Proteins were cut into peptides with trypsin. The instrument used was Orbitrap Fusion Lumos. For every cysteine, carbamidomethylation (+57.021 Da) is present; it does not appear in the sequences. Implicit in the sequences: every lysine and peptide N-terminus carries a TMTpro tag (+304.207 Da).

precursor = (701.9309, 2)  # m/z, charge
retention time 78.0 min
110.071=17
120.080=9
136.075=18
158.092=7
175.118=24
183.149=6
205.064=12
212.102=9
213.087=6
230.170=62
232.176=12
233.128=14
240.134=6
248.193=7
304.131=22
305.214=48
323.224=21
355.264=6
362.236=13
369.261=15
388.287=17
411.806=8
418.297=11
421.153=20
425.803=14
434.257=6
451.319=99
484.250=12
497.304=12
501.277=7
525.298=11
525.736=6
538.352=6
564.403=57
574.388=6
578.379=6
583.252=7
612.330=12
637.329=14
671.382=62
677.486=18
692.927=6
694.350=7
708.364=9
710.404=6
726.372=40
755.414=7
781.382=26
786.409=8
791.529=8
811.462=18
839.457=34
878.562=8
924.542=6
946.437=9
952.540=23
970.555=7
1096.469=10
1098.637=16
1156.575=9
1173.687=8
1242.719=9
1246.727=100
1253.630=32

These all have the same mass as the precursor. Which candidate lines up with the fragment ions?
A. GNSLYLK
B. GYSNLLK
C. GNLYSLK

The peptide is GYSNLLK (B). Matching the b and y ions to the spectrum gives 5 for A, 11 for B and 5 for C.

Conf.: 0.99
Assigned peaks: 136.075 [imm. Y]; 305.214 [whole tag]; 362.236 [b1]; 451.319 [y1]; 497.304 [a2]; 525.298 [b2]; 564.403 [y2]; 612.330 [b3]; 677.486 [y3]; 692.927 [p-H2O²⁺]; 708.364 [b4-H2O]; 726.372 [b4]; 791.529 [y4]; 811.462 [a5]; 839.457 [b5]; 878.562 [y5]; 924.542 [a6]; 952.540 [b6]